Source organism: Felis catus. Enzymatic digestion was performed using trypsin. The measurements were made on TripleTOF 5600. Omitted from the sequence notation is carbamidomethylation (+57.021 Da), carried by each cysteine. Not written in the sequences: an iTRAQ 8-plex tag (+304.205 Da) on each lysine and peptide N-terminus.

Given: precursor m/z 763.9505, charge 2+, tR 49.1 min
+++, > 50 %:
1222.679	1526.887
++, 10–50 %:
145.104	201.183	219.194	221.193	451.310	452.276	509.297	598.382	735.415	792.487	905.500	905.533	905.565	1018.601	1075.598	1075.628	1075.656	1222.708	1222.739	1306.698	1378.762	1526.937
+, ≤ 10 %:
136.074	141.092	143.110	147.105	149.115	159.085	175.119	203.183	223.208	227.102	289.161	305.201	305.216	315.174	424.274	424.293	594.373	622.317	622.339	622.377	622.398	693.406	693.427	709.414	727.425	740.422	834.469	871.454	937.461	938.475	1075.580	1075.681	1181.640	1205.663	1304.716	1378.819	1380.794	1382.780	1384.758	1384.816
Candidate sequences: {"FGIAVLGYLNR": "very high, 99%"}
Calculated mass: 1525.8924 Da
Bonds covered: 8 of 10
Protein match: VWFA domain-containing protein (ITGA2, A0ABI7XWL7)
Observed mass: 1525.886 Da
Order not shown by the fragments: G7-L9
Interpreted peaks: y1+ at 175.119, y2+ at 289.161, y5+ at 622.339, y6+ at 735.415, y7+ at 834.469, y8+ at 905.533, y9+ at 1018.601, y10+ at 1075.628, b1+ at 452.276, b2+ at 509.297, b3+ at 622.377, b4+ at 693.427, b5+ at 792.487, b6+ at 905.565, a1+ at 424.293, p+ at 1526.887, Y immonium at 136.074